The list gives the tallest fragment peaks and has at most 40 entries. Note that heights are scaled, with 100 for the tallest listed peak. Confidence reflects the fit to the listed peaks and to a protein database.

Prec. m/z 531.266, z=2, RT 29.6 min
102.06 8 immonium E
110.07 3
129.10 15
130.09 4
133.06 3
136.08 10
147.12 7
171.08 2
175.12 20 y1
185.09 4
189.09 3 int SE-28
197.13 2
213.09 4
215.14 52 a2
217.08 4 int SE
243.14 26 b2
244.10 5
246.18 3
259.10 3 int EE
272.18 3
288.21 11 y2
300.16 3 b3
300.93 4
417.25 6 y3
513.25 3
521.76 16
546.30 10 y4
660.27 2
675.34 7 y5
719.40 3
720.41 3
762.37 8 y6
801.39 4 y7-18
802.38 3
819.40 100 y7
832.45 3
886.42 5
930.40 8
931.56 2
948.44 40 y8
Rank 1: IEGSEEEIR [99%]
Matched intensity: 72%
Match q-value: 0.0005
Taxon: Carnobacterium divergens
Observed mass: 1060.517 Da
Order taken from the database: none

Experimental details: The sample: material: bacterial cells; medium: meat simulation medium; time: exponential growth phase. Enzyme used for proteolysis: trypsin. How were the spectra acquired? On Q Exactive HF-X, using HCD.